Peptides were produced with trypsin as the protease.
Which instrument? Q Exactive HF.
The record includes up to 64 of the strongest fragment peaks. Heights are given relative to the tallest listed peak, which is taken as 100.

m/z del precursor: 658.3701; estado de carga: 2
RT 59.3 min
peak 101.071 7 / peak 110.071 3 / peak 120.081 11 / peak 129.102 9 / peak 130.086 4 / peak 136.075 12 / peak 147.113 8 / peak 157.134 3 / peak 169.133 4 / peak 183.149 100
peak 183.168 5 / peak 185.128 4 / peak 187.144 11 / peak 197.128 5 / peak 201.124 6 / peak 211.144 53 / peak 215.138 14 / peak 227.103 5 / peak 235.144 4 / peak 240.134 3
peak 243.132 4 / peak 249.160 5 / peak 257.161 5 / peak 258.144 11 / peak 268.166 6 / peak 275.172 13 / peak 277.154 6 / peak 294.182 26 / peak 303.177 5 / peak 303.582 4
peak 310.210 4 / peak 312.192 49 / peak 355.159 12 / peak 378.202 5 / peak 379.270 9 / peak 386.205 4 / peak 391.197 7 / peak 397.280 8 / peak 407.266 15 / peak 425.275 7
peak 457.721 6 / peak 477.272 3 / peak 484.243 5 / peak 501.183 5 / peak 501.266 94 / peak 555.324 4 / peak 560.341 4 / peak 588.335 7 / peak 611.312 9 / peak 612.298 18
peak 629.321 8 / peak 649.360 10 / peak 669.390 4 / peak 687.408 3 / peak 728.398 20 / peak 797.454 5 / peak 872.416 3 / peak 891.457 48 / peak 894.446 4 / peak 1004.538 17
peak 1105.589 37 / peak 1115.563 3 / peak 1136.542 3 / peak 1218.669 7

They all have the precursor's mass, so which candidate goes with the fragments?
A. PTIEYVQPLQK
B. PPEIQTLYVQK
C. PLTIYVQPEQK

Select C (PLTIYVQPEQK). Matched b and y ions: 5 for A, 3 for B and 14 for C.

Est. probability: 99%
Fragment annotation:
* 183.149 = a2
* 501.266 = y4
* 211.144 = b2
* 312.192 = b3
* 891.457 = y7
* 1105.589 = y9
* 294.182 = b3-H2O
* 728.398 = y6
* 612.298 = y5-NH3
* 1004.538 = y8
* 407.266 = b4-H2O
* 215.138 = LT internal
* 275.172 = y2
* 355.159 = QPE internal
* 136.075 = Imm-Y
* 187.144 = LT-CO internal
* 258.144 = y2-NH3
* 649.360 = prec-H2O 2+
* 129.102 = y1-H2O
* 611.312 = y5-H2O
* 147.113 = y1
* 629.321 = y5
* 397.280 = a4
* 391.197 = YVQ internal
* 101.071 = Imm-Q
* 1218.669 = y10
* 425.275 = b4
* 588.335 = b5
* 277.154 = IY internal
* 227.103 = PE internal
* 197.128 = LT-H2O internal
* 257.161 = y2-H2O
* 249.160 = IY-CO internal
* 484.243 = y4-NH3
* 797.454 = b7-H2O
* 378.202 = TIY internal
* 669.390 = b6-H2O
* 560.341 = a5
* 386.205 = y3-H2O
* 130.086 = y1-NH3
* 477.272 = TIYV internal
* 687.408 = b6